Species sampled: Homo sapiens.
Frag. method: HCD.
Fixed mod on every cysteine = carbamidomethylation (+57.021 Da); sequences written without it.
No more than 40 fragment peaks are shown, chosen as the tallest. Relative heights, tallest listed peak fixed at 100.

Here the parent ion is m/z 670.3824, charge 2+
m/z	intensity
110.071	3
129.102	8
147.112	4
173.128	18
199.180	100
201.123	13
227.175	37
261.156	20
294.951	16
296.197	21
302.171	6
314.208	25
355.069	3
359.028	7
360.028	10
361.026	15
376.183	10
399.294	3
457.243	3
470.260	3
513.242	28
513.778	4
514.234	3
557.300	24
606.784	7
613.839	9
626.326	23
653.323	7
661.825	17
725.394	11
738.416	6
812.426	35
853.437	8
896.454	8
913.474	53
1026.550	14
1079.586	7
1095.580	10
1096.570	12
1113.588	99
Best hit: LISLTSVLHDNK
Confidence: confident
Mods: none
Formula: C59H102N16O19
Intensity explained: 84%
From protein: Cytochrome P450 2C9 (CYP2C9, P11712)
Residues: 388-399
Explained peaks: 110.071 is Imm-H | 129.102 is y1-H2O | 147.112 is y1 | 173.128 is internal IS-CO | 199.180 is a2 | 201.123 is internal IS | 227.175 is b2 | 261.156 is y2 | 296.197 is b3-H2O | 302.171 is internal SLT | 314.208 is b3 | 376.183 is y3 | 457.243 is y8++ | 513.242 is y4 | 513.778 is y9++ | 557.300 is y10++ | 613.839 is y11++ | 626.326 is y5 | 725.394 is y6 | 812.426 is y7 | 896.454 is y8-NH3 | 913.474 is y8 | 1026.550 is y9 | 1095.580 is y10-H2O | 1096.570 is y10-NH3 | 1113.588 is y10